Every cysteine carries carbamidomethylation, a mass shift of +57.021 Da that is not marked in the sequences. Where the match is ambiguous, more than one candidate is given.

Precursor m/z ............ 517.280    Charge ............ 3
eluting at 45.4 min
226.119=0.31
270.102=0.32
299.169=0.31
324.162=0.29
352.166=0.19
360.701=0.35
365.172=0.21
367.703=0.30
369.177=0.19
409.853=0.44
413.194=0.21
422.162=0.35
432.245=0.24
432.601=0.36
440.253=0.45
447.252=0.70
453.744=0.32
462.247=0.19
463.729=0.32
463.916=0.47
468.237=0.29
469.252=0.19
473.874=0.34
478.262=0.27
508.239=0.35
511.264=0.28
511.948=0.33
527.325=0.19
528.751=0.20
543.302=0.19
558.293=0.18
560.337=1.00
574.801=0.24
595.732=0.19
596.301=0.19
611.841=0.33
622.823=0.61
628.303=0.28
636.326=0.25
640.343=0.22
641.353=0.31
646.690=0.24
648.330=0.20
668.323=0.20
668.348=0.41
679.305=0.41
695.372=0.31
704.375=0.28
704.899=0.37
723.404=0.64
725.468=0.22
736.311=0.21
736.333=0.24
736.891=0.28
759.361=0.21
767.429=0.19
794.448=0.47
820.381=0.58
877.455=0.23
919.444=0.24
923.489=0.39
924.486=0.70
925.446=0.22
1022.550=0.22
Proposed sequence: AAQGTVVEAYLDKGK
Conf.: 99%
PTMs: none
Theoretical neutral mass: 1548.8148 Da
Matched intensity: 23%
Bonds covered: 9 of 14
Taxon: Flavobacterium johnsoniae
Residues the ladder does not order: T5-V6, D12-K15
Annotated peaks: 560.337 = y5 | 447.252 = y4 | 723.404 = y6 | 794.448 = y7 | 923.489 = y8 | 611.841 = y11^2 | 695.372 = y13-H2O^2 | 704.375 = y13^2 | 640.343 = y12^2 | 1022.550 = y9 | 462.247 = y8^2

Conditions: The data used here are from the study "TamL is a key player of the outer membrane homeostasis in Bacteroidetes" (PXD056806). Source organism: Flavobacterium johnsoniae. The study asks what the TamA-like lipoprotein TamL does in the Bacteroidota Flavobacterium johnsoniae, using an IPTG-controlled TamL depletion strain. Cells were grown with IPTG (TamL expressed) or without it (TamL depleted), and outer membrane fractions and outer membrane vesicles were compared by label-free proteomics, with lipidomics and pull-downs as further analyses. Recorded for this sample: medium: CYE medium. Protein digestion was performed with trypsin. Run on timsTOF Pro.